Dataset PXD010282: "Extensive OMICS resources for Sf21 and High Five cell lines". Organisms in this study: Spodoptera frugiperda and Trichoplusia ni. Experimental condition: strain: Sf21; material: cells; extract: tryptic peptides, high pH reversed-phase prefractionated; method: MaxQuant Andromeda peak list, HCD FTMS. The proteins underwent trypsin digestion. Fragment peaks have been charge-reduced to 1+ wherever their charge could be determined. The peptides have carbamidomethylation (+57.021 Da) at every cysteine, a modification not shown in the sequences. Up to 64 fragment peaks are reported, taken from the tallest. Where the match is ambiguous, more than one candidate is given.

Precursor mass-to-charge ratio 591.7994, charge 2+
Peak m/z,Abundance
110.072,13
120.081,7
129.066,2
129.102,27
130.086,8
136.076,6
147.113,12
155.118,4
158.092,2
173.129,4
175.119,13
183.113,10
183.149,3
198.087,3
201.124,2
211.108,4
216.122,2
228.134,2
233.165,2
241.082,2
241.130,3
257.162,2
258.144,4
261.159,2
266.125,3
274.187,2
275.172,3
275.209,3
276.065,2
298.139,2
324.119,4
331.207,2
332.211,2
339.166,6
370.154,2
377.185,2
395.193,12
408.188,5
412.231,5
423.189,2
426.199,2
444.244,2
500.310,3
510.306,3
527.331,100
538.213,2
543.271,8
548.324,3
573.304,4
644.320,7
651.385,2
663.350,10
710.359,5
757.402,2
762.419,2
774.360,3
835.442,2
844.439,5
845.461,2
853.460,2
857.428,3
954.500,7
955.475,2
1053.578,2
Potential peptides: {"(-17.03)-QVQSLTMHQK": "99%"}
Mods: cyclisation to pyroglutamate on the N-terminus | Theoretical neutral mass: 1181.5863 Da | Precursor mass error: -1.7 ppm | Explained intensity: 33% | Backbone bonds with an ion: 8 of 9 | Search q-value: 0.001 | Precursor neutral mass: 1181.584 Da | Stretches of unproven order: Q1-V2
Matched peaks: 110.072 = imm. H, 129.102 = y1-H2O, 130.086 = y1-NH3, 147.113 = y1, 183.113 = a2, 211.108 = b2, 257.162 = y2-H2O, 258.144 = y2-NH3, 275.172 = y2, 339.166 = b3, 370.154 = internal-TMH, 408.188 = b4-H2O, 412.231 = y3, 426.199 = b4, 543.271 = y4, 644.320 = y5, 757.402 = y6, 844.439 = y7, 955.475 = y8-NH3